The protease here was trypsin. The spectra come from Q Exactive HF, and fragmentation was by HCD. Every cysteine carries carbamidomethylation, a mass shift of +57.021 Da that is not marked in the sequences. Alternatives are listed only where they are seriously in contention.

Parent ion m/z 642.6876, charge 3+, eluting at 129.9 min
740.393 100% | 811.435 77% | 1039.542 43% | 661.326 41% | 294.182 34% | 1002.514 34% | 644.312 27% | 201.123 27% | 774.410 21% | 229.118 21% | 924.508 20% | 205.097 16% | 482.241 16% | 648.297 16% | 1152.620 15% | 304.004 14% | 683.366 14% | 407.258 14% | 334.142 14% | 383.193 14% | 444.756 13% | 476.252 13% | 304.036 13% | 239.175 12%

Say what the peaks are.
294.182 y2; 407.258 y3; 683.366 y5; 740.393 y6; 811.435 y7; 924.508 y8; 1039.542 y9; 1152.620 y10; 661.326 b7; 774.410 b8; 1002.514 b10; 644.312 b7-17; 201.123 internal LD-28; 205.097 internal GF; 229.118 internal LD

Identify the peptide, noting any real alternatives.
QGASFIGILDIAGFEIFK, probability 99%